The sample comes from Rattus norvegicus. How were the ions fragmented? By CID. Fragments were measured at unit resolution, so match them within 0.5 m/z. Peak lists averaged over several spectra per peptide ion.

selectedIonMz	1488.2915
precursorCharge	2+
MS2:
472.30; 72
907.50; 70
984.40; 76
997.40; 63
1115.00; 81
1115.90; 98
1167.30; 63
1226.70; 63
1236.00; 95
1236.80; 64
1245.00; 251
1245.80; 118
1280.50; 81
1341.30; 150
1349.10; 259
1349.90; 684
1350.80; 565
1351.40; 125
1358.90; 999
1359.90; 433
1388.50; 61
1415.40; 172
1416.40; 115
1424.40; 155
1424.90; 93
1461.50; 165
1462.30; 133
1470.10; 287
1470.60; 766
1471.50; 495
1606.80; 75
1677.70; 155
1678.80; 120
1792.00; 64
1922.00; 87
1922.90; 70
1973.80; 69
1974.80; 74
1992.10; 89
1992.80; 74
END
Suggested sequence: EASSLPQLVEMIADHQIETGLLKPDLK (90%)
Mods: none
Intensity explained: 40%
From protein: Electrogenic sodium bicarbonate cotransporter 1 (Slc4a4, Q9JI66)
Position in protein: 175-201
Species: Rattus norvegicus
Order not fixed by the main ion series: E1-A2, S3-L5, P6-E10, M11-I12, D14-Q16, I17-E18, T19-K23, P24-D25, L26-K27
Assigned peaks:
ion	m/z
y4	472.30
y9	984.40
y11	1226.70
y14	1606.80
y15	1677.70
y17	1922.00
y22++	1245.00
y25++	1388.50
b18	1992.10
b25++	1358.90
b9-H2O	907.50
b11-H2O	1167.30
b12-H2O	1280.50
b18-H2O	1973.80
b25-H2O++	1349.90
y15 13C	1678.80
y17 13C	1922.90